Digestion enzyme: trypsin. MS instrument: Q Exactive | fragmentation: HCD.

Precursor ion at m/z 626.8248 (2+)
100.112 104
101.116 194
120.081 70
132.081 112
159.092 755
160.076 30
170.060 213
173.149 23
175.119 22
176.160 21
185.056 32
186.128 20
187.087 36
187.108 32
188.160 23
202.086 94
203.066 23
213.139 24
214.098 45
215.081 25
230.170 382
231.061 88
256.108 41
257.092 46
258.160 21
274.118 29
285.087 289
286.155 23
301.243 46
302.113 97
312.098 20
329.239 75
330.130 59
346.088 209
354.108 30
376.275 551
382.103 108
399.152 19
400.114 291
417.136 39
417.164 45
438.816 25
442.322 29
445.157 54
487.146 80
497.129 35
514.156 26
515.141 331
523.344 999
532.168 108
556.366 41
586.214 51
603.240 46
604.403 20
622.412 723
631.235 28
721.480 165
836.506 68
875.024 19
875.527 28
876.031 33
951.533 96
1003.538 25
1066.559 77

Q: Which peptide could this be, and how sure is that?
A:
- WDDDVVFK[TMT6plex] (0.99)

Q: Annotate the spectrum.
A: {"imm F": 120.081, "imm W": 159.092, "internal DD-CO": 203.066, "intact tag": 230.170, "internal DD": 231.061, "a2": 274.118, "b2": 302.113, "internal DDV": 330.130, "internal DDD": 346.088, "y1": 376.275, "b3": 417.136, "internal DDDV": 445.157, "b4-H2O": 514.156, "y2": 523.344, "b4": 532.168, "a5": 603.240, "y3-H2O": 604.403, "y3": 622.412, "b5": 631.235, "y4": 721.480, "y5": 836.506, "y6": 951.533, "y7": 1066.559}

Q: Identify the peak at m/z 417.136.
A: Peak at m/z 417.136, assigned b3: the first 3 residues (WDD), charge 1+.

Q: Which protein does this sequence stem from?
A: Spliceosome-associated protein CWC15 homolog (Cwc15, Q5BJP2), residues 188 to 195.